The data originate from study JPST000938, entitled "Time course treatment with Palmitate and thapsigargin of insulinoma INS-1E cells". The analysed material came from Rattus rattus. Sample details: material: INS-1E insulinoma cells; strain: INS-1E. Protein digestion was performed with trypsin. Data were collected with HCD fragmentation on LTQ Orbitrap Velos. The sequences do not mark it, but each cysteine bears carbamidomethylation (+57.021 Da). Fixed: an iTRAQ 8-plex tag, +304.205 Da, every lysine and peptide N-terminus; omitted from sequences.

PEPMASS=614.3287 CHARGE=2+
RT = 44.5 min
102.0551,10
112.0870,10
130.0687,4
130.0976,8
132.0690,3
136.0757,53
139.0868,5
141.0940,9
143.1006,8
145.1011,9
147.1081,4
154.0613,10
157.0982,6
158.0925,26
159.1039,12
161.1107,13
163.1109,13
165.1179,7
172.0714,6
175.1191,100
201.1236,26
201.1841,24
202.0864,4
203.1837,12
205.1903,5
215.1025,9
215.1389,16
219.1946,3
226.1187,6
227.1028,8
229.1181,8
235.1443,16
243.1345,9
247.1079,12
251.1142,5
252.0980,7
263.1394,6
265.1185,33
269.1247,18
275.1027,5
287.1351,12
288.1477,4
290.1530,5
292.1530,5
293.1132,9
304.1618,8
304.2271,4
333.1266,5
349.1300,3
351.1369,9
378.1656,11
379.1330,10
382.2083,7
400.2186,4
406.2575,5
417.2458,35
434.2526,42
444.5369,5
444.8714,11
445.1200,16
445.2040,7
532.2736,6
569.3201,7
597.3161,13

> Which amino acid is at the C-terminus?
Residue: arginine (R).

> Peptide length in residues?
7 residues.

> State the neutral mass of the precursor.
Neutral mass = 2 × (m/z − 1.00728) = 1226.643 Da.

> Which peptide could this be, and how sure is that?
#1 EYVDLER 99%

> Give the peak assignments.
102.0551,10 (E immonium)
112.0870,10 (R-NH3 immonium)
130.0687,4 (none)
130.0976,8 (none)
132.0690,3 (none)
136.0757,53 (Y immonium)
139.0868,5 (none)
141.0940,9 (none)
143.1006,8 (none)
145.1011,9 (none)
147.1081,4 (none)
154.0613,10 (none)
157.0982,6 (none)
158.0925,26 (y1-NH3)
159.1039,12 (none)
161.1107,13 (none)
163.1109,13 (none)
165.1179,7 (none)
172.0714,6 (none)
175.1191,100 (y1)
201.1236,26 (none)
201.1841,24 (none)
202.0864,4 (none)
203.1837,12 (none)
205.1903,5 (none)
215.1025,9 (none)
215.1389,16 (none)
219.1946,3 (none)
226.1187,6 (none)
227.1028,8 (none)
229.1181,8 (none)
235.1443,16 (none)
243.1345,9 (none)
247.1079,12 (none)
251.1142,5 (none)
252.0980,7 (none)
263.1394,6 (none)
265.1185,33 (none)
269.1247,18 (none)
275.1027,5 (none)
287.1351,12 (y2-NH3)
288.1477,4 (none)
290.1530,5 (none)
292.1530,5 (none)
293.1132,9 (none)
304.1618,8 (y2)
304.2271,4 (none)
333.1266,5 (none)
349.1300,3 (none)
351.1369,9 (none)
378.1656,11 (int(YVD))
379.1330,10 (none)
382.2083,7 (none)
400.2186,4 (y3-NH3)
406.2575,5 (a1)
417.2458,35 (y3)
434.2526,42 (b1)
444.5369,5 (none)
444.8714,11 (none)
445.1200,16 (none)
445.2040,7 (none)
532.2736,6 (y4)
569.3201,7 (a2)
597.3161,13 (b2)

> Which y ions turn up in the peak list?
y1, y2, y3 and y4.

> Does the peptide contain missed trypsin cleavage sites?
Zero missed sites.

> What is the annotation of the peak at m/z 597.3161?
The m/z 597.3161 peak is b2, meaning the first 2 residues (EY), charge 1+.